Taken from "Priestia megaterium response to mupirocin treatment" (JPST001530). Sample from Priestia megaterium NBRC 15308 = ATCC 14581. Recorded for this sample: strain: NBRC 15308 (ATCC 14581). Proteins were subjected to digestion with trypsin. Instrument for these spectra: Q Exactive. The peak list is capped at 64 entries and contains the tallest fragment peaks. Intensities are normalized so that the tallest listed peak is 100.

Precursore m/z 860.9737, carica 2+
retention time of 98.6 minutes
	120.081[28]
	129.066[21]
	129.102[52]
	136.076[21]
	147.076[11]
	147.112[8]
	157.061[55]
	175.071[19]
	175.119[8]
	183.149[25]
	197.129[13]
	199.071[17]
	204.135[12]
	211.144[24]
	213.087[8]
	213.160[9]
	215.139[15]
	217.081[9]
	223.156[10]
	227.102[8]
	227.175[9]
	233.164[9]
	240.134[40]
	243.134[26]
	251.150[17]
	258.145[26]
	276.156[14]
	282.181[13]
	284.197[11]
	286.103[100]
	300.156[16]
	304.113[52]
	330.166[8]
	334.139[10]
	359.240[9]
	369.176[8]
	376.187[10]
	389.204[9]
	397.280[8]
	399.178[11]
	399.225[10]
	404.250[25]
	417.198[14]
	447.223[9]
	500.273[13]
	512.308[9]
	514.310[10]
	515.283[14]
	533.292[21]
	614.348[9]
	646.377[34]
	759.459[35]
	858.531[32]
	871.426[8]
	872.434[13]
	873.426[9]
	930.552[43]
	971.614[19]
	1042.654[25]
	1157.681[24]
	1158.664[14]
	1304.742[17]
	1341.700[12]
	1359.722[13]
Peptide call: SSELFDALVILEKEK
Confidence: 99%
Other candidates: none close
Modifications: none
Bond coverage: 13 of 14
Taxon: Priestia megaterium
Neutral mass: 1719.933 Da
Residues the ladder does not order: none
Labelled peaks:
* 120.081 = imm. F
* 129.102 = y1-H2O
* 147.076 = a2
* 147.112 = y1
* 157.061 = b2-H2O
* 175.071 = b2
* 199.071 = internal SE-H2O
* 213.160 = internal LV
* 215.139 = internal EL-CO
* 217.081 = internal SE
* 227.175 = internal IL
* 243.134 = internal EL
* 258.145 = y2-H2O
* 276.156 = y2
* 284.197 = internal ALV
* 286.103 = b3-H2O
* 300.156 = internal DAL
* 304.113 = b3
* 330.166 = internal SEL
* 334.139 = internal FDA
* 376.187 = internal LFD
* 389.204 = a4
* 397.280 = internal ALVI
* 399.225 = internal DALV
* 404.250 = y3
* 417.198 = b4
* 447.223 = internal LFDA
* 500.273 = internal LEKE
* 515.283 = y4-H2O
* 533.292 = y4
* 646.377 = y5
* 759.459 = y6
* 858.531 = y7
* 971.614 = y8
* 1042.654 = y9
* 1157.681 = y10
* 1304.742 = y11